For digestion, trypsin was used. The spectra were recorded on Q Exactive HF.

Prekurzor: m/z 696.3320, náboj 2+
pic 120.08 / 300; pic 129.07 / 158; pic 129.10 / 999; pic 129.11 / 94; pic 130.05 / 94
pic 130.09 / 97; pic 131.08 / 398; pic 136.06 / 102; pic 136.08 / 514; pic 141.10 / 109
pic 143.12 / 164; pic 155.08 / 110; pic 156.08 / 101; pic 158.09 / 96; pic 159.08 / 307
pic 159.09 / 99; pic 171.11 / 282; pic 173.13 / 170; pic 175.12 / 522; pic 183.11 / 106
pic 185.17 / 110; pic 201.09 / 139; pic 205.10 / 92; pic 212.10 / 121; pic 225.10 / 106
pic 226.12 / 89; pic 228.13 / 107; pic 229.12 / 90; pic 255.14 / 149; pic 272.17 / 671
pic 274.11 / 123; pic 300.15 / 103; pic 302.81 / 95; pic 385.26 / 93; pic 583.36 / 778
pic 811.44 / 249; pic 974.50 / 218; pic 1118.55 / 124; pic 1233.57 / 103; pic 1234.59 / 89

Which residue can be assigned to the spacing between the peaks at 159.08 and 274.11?
Peak-to-peak difference 115.03; matches aspartate (D), residue mass 115.03.

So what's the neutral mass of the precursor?
The m/z less the proton mass (1.00728), all multiplied by 2, is 1390.649 Da.

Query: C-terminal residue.
Arginine, written R.

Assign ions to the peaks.
175.12 y1 | 272.17 y2 | 385.26 y3 | 583.36 y5 | 811.44 y7 | 974.50 y8 | 1118.55 y10 | 1233.57 y11 | 159.08 b2 | 274.11 b3 | 158.09 y1-NH3 | 255.14 y2-NH3 | 131.08 a2 | 212.10 internal NP | 129.11 R immonium | 136.08 Y immonium

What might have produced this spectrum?
SADGSYNNPTLPR
Probability correct: 0.99